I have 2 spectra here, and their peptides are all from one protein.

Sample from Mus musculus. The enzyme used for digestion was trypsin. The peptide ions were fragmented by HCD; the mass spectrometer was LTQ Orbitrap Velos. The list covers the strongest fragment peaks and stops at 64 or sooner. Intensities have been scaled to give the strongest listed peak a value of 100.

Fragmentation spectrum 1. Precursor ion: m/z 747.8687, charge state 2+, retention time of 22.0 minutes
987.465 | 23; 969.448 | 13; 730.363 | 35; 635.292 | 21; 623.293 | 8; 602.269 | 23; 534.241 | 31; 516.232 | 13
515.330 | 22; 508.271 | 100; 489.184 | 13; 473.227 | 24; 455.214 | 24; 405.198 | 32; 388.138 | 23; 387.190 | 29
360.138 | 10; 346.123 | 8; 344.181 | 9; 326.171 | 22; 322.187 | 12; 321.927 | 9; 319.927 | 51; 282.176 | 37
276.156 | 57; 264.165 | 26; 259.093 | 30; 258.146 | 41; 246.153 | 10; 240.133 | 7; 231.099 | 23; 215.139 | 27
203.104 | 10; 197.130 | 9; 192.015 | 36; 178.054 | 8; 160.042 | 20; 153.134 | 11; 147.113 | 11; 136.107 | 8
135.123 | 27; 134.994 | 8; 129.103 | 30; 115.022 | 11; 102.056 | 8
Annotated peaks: 508.271 (y4); 282.176 (y2); 534.241 (b9-NH3++); 135.123 (y1-H2O); 264.165 (y2-H2O); 231.099 (b2); 987.465 (b8); 969.448 (b8-H2O); 153.134 (y1); 203.104 (a2); 102.056 (immonium E); 346.123 (b3); 623.293 (y5); 136.107 (y1-NH3)
First choice: TEDEK[Label:13C(6)]EK[Label:13C(6)]DPEEK[Label:13C(6)]
Assignment confidence: 0.99

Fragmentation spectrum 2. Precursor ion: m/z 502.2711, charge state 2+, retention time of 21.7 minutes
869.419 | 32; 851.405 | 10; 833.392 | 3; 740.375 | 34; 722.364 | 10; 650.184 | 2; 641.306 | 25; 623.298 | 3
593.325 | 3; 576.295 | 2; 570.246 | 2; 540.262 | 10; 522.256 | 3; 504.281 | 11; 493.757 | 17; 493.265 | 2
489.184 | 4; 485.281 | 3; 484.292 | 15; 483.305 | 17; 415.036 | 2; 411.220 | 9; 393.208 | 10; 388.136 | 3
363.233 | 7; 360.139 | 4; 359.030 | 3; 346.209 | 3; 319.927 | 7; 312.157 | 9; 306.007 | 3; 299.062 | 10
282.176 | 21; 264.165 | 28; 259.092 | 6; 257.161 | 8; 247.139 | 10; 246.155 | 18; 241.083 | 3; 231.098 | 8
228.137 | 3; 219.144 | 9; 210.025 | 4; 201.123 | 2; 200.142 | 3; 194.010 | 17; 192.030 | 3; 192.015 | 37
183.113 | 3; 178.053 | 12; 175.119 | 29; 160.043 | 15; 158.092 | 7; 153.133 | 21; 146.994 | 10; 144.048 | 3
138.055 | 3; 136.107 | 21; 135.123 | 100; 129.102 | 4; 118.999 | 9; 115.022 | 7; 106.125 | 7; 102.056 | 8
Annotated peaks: 135.123 (y1-H2O); 740.375 (y6); 869.419 (y7); 264.165 (b2); 641.306 (y5); 153.133 (y1); 282.176 (y2); 136.107 (y1-NH3); 246.155 (b2-H2O); 493.757 (p-NH3++); 851.405 (b7); 540.262 (y4); 393.208 (y3-H2O); 247.139 (b2-NH3); 722.364 (b6); 312.157 (y5-H2O++); 411.220 (y3); 102.056 (immonium E); 231.098 (internal TE); 363.233 (b3); 259.092 (internal EE); 489.184 (internal TEEE); 360.139 (internal TEE); 241.083 (internal EE-H2O); 183.113 (internal VT-H2O); 388.136 (internal EEE); 593.325 (b5); 346.209 (b3-NH3); 833.392 (b7-H2O); 623.298 (y5-H2O); 522.256 (y4-H2O); 201.123 (internal VT); 493.265 (p-H2O++); 576.295 (b5-NH3)
First choice: K[Label:13C(6)]EVTEEEK[Label:13C(6)]
Assignment confidence: 0.99

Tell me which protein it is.
Histone deacetylase 1 (Hdac1, O09106).

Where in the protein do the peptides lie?
TEDEKEKDPEEK (445-456), KEVTEEEK (457-464).

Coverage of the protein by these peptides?
20/482 residues (4%).